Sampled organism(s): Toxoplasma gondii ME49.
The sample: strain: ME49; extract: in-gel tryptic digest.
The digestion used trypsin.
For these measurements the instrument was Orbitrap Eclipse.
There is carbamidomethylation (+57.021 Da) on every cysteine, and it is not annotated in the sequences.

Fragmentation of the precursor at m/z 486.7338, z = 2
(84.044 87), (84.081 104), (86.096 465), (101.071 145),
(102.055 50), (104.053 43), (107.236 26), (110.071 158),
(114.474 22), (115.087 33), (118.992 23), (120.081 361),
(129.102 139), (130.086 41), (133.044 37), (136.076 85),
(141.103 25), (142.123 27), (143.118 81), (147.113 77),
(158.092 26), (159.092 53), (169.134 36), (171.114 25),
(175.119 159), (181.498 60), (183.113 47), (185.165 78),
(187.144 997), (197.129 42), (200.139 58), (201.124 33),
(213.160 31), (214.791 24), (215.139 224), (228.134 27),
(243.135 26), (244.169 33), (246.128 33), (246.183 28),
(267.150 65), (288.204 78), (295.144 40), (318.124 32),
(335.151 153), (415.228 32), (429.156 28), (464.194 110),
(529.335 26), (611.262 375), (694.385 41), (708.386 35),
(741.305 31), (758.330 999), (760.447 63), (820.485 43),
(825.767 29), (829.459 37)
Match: TLFFECR
Confidence in the match: 0.99
Next best: nothing close
Modifications: only the fixed ones | Precursor error: -0.5 ppm | Explained intensity: 68% | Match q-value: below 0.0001 | Source protein: CCR4-Not complex component, Not1 protein (TGME49_291140, S8F3L0) | Residues: 211-217 | Measured neutral mass: 971.453 Da | Residues whose order the peaks leave open: T1-L2
Marked peaks:
758.330	y5
187.144	a2
86.096	imm L/I
611.262	y4
120.081	imm F
215.139	b2
175.119	y1
335.151	y2
464.194	y3
84.044	imm E-H2O
267.150	internal FF-CO
102.055	imm E
197.129	b2-H2O
295.144	internal FF
133.044	imm C(cam)
318.124	y2-NH3
741.305	y5-NH3
158.092	y1-NH3